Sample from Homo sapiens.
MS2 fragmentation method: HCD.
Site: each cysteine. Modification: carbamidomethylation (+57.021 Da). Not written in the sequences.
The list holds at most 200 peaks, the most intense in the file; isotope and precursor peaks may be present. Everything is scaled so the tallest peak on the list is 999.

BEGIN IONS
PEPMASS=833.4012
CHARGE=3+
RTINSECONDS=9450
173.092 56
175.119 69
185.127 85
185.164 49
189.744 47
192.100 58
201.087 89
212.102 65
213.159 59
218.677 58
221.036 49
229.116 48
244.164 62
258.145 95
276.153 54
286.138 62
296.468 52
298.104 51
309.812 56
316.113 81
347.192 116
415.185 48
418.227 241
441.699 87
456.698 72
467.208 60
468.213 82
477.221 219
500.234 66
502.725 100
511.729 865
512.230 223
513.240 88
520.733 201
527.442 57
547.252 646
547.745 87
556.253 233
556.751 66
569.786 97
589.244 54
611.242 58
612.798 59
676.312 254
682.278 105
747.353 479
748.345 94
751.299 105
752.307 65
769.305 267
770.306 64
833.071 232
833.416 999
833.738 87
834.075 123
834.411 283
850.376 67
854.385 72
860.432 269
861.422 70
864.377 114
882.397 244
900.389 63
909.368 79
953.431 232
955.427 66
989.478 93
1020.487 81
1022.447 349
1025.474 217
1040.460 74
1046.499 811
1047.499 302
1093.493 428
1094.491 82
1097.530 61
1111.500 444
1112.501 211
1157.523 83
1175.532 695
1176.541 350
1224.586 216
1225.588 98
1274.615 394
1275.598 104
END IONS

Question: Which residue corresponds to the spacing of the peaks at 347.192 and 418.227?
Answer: With a residue mass of 71.037, alanine (A) matches the gap of 71.035.

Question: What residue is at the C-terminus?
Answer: Residue: lysine (K).

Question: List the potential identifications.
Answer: AEGHSEASLASALVEGEIAEEAAEK
Conf.: 0.99

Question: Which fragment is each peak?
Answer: 511.73 (b11-H2O^2) | 1046.50 (y10) | 1175.53 (y11) | 547.25 (b12-H2O^2) | 747.35 (y7) | 1111.50 (b12) | 1093.49 (b12-H2O) | 1274.62 (y12) | 1176.54 (y11 isotope) | 1022.45 (b11-H2O) | 1047.50 (y10 isotope) | 860.43 (y8) | 769.31 (b8) | 676.31 (y6) | 882.40 (b9) | 418.23 (y4) | 556.25 (b12^2) | 953.43 (b10) | 512.23 (b11-H2O^2 isotope) | 477.22 (b10^2) | 1224.59 (b13) | 1112.50 (b12 isotope) | 520.73 (b11^2) | 347.19 (y3) | 864.38 (b9-H2O) | 682.28 (b7) | 751.30 (b8-H2O) | 1225.59 (b13 isotope) | 258.15 (y2-H2O) | 989.48 (y9) | 201.09 (b2) | 441.70 (b9^2) | 185.13 (internal LA) | 1157.52 (y11-H2O) | 468.21 (b10-H2O^2) | 1094.49 (b12-H2O isotope) | 316.11 (internal EGE) | 1040.46 (b11) | 556.75 (b12^2 isotope) | 752.31 (b8-H2O isotope) | 770.31 (b8 isotope) | 286.14 (internal VEG) | 612.80 (b13^2) | 213.16 (internal LV) | 611.24 (b6) | 173.09 (a2) | 276.15 (y2) | 298.10 (internal EGE-H2O) | 185.16 (internal LV-CO) | 415.19 (internal VEGE) | 229.12 (internal VE)

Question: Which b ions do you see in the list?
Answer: b2, b6, b7, b8, b9, b10, b11, b12 and b13.

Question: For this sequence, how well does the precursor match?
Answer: From the calculated m/z, 833.4013, an error of -0.1 ppm follows.

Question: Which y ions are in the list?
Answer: y2, y3, y4, y6, y7, y8, y9, y10, y11 and y12.